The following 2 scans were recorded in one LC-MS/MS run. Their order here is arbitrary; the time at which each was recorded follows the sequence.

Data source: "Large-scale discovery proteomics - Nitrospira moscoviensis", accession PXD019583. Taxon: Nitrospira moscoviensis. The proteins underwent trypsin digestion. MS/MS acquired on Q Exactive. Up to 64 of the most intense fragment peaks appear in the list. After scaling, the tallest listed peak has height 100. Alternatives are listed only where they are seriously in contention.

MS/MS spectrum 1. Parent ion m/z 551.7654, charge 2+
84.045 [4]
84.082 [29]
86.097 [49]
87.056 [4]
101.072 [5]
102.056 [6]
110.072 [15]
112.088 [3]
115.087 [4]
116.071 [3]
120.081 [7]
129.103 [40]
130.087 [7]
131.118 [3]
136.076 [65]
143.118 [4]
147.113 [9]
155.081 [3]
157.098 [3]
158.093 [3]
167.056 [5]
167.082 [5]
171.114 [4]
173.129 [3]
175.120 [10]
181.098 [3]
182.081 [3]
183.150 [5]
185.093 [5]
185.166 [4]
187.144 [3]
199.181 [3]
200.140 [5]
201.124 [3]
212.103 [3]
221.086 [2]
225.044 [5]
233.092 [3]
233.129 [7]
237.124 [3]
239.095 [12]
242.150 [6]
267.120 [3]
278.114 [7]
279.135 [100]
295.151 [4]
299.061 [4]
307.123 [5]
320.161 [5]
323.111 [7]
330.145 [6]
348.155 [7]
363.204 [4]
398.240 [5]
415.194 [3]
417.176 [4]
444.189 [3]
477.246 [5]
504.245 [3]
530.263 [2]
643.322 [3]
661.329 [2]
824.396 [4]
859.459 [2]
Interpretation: AKYNPSYPY
Confidence in the match: 0.99
Ion assignments: 182.081 [y1] | 279.135 [y2] | 200.140 [b2] | 363.204 [b3] | 477.246 [b4] | 661.329 [b6] | 824.396 [b7] | 643.322 [b6-H2O] | 330.145 [PSY-H2O internal] | 348.155 [PSY internal] | 84.082 [imm K-NH3] | 87.056 [imm N] | 136.076 [imm Y]
RT: 16.5 min

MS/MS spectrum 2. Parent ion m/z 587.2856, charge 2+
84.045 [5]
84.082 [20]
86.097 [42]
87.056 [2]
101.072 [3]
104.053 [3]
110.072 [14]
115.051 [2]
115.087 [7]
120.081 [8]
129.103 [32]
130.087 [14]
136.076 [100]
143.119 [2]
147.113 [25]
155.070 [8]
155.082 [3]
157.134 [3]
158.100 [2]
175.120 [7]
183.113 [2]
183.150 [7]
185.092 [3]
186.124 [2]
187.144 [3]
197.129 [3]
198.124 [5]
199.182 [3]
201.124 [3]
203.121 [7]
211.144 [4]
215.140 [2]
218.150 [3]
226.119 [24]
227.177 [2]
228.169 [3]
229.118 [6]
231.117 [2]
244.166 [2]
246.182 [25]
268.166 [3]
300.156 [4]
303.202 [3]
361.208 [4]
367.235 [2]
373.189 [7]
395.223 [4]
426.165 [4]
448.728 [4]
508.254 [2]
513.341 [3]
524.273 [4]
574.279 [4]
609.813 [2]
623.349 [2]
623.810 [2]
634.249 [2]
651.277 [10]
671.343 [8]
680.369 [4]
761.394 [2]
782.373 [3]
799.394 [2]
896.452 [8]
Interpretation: GGYPQFYDVK
Confidence in the match: 0.99
Ion assignments: 147.113 [y1] | 246.182 [y2] | 361.208 [y3] | 524.273 [y4] | 671.343 [y5] | 799.394 [y6] | 896.452 [y7] | 448.728 [y7 2+] | 115.051 [b2] | 129.103 [y1-H2O] | 130.087 [y1-NH3] | 228.169 [y2-H2O] | 782.373 [y6-NH3] | 87.056 [a2] | 198.124 [PQ-CO internal] | 226.119 [PQ internal] | 373.189 [PQF internal] | 426.165 [FYD internal] | 651.277 [PQFYD internal] | 84.045 [imm Q-NH3] | 84.082 [imm K-NH3] | 101.072 [imm Q] | 120.081 [imm F] | 136.076 [imm Y]
RT: 22.3 min